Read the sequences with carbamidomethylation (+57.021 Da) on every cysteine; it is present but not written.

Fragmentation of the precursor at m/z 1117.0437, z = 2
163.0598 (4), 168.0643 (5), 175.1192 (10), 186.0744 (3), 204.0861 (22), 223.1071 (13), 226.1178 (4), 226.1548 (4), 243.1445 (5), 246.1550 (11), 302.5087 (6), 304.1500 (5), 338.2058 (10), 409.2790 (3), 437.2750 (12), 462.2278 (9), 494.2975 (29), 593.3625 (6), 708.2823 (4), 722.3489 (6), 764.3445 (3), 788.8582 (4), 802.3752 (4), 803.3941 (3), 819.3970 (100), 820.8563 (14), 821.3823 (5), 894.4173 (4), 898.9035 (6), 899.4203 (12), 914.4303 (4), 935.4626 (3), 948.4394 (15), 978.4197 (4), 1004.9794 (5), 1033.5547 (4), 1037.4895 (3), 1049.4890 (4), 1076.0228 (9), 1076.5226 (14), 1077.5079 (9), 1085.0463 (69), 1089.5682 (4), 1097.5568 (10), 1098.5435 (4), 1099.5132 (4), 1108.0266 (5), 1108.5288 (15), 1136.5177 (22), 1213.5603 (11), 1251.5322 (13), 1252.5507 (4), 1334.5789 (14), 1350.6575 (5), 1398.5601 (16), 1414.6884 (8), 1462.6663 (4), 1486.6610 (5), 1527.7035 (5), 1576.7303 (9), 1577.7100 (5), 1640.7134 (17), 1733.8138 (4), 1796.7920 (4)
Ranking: {"[-17.0265]-QLIVGVNKM[+15.9949]DSTEPPYSEAR": "very strong"}
Modified residues: cyclisation to pyroglutamate on the N-terminus and oxidation on M9
Error: -0.2 ppm
Explained intensity: 68%
Bond coverage: 15 of 19
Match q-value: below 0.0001
Residues whose order the peaks leave open: Q1-L2, N7-K8, P15-Y16, S17-E18
Matched peaks:
819.3970 y7
1085.0463 precursor-64^2
494.2975 b5
1136.5177 y10
1640.7134 y14
1398.5601 y12
948.4394 y8
1108.5288 precursor-17^2
1334.5789 y12-64
820.8563 y14^2
1251.5322 y11
437.2750 b4
246.1550 y2
175.1192 y1
1097.5568 b10
338.2058 b3
462.2278 y4
1414.6884 b13
593.3625 b6
722.3489 y6
898.9035 y16^2
1004.9794 y18^2
1108.0266 precursor-18^2
243.1445 int(NK)
788.8582 y14-64^2
1796.7920 y16
1049.4890 y9
1462.6663 y13-64
802.3752 y7-17
409.2790 a4

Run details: Organism of origin: Nasonia vitripennis. Digestion of the proteins employed trypsin. The mass spectrometer was Q Exactive HF.